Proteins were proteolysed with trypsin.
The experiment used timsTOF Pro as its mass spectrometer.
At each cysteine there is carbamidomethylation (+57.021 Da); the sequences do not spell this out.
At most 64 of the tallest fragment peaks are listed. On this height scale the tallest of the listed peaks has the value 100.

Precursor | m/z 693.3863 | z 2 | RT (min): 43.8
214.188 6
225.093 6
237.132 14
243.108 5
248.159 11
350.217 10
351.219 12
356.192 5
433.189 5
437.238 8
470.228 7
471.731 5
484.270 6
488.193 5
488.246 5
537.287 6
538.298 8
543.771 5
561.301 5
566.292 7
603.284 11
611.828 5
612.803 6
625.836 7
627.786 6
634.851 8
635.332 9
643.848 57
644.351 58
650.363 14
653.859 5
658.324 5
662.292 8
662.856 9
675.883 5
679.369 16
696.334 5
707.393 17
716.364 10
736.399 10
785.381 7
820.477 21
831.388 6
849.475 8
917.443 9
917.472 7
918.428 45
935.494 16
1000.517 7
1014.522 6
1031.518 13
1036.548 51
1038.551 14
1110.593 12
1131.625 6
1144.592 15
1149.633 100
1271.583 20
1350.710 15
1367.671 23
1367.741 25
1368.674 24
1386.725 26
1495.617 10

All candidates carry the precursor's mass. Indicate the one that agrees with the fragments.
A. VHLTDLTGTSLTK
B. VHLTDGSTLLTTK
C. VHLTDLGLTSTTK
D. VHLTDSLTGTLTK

Choice C, VHLTDLGLTSTTK.

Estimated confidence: 99%
Marked peaks: 248.159 (y2 +TK); 537.287 (y5 +TST); 650.363 (y6 +L); 707.393 (y7 +G); 820.477 (y8 +L); 935.494 (y9 +D); 1036.548 (y10 +T); 1149.633 (y11 +L); 643.848 (y12++ +H); 237.132 (b2 +VH); 350.217 (b3 +L); 566.292 (b5 +TD); 679.369 (b6 +L); 736.399 (b7 +G); 849.475 (b8 +L); 1131.625 (y11-H2O); 634.851 (y12-H2O++); 635.332 (y12-NH3++); 538.298 (a5); 644.351 (y12++ isotope)